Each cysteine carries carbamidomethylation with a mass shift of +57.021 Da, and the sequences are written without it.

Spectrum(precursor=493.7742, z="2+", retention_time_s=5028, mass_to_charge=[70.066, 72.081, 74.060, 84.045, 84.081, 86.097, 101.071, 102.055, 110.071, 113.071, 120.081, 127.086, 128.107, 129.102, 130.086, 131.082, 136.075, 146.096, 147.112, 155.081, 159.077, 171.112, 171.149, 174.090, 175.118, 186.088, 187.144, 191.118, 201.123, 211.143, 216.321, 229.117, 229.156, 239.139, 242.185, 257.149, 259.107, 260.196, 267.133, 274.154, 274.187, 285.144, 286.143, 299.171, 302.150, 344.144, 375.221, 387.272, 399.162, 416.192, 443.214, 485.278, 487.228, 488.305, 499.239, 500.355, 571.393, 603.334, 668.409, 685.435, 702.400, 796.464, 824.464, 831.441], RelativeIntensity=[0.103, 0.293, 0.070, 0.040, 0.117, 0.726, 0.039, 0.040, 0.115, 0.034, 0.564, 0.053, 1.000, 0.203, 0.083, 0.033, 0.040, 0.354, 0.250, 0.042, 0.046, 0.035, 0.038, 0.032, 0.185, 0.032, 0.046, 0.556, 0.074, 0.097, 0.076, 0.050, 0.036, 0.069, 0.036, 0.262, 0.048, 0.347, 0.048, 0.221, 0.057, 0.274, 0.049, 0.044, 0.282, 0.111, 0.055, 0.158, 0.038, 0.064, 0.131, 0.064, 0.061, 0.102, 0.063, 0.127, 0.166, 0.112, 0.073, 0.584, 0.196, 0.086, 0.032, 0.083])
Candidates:
- [Acetyl]-LEVDIDIK, probability 90%
Precursor error: +0.7 ppm | Matched intensity: 49% | Backbone bonds with an ion: 7 of 7 | Measured neutral mass: 985.534 Da | Stretches of unproven order: none
Interpreted peaks: [(72.081, "imm. V"), (84.045, "imm. E-18"), (84.081, "imm. K-17"), (86.097, "imm. L/I"), (102.055, "imm. E"), (128.107, "a1"), (129.102, "y1-18"), (130.086, "y1-17"), (147.112, "y1"), (201.123, "EV-28 internal"), (229.117, "EV internal"), (242.185, "y2-18"), (257.149, "a2"), (260.196, "y2"), (267.133, "b2-18"), (285.144, "b2"), (344.144, "EVD internal"), (375.221, "y3"), (443.214, "VDID internal"), (488.305, "y4"), (499.239, "b4"), (603.334, "y5"), (702.400, "y6"), (831.441, "y7")]

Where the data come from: Derived from Homo sapiens. The sample: material: wound fluid; clinical group: fingertip amputation wound; treatment: silicone finger cap. Protease: trypsin. Instrument = Q Exactive HF.